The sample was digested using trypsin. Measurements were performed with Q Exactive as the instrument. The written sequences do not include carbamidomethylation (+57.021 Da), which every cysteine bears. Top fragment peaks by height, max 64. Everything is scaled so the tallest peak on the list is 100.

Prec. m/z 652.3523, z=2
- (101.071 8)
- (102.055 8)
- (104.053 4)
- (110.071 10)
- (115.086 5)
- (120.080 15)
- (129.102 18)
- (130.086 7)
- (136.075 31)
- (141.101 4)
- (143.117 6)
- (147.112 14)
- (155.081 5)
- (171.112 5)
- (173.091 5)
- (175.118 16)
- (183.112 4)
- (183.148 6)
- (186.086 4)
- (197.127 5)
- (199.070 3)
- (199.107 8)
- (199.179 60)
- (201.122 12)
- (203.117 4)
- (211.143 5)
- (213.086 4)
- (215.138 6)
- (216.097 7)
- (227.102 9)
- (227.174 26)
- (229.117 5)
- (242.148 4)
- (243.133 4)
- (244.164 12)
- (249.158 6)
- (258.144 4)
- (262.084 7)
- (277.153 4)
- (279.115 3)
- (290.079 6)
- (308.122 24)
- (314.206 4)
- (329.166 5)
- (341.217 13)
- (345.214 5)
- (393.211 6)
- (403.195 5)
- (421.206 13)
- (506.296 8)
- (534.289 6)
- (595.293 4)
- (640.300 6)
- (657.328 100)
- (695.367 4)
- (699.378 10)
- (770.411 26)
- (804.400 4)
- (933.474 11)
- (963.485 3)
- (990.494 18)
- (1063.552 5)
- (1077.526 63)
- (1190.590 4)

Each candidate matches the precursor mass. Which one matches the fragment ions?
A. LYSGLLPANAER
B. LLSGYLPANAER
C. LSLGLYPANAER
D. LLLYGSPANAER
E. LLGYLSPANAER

Best fit: B
The number of matched b and y ions is 7 for A, 10 for B, 7 for C, 5 for D and 5 for E.

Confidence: high, 99%
Matched peaks: 102.055 imm(E) | 136.075 imm(Y) | 175.118 y1 | 183.112 internal LS-H2O | 183.148 internal LP-CO | 186.086 internal AN | 199.179 a2 | 201.122 internal LS | 211.143 internal LP | 227.174 b2 | 249.158 internal YL-CO | 258.144 internal LSG | 277.153 internal YL | 308.122 internal SGY | 314.206 b3 | 329.166 y6++ | 421.206 internal LSGY | 506.296 a5 | 534.289 b5 | 640.300 y6-NH3 | 657.328 y6 | 770.411 y7 | 933.474 y8 | 990.494 y9 | 1077.526 y10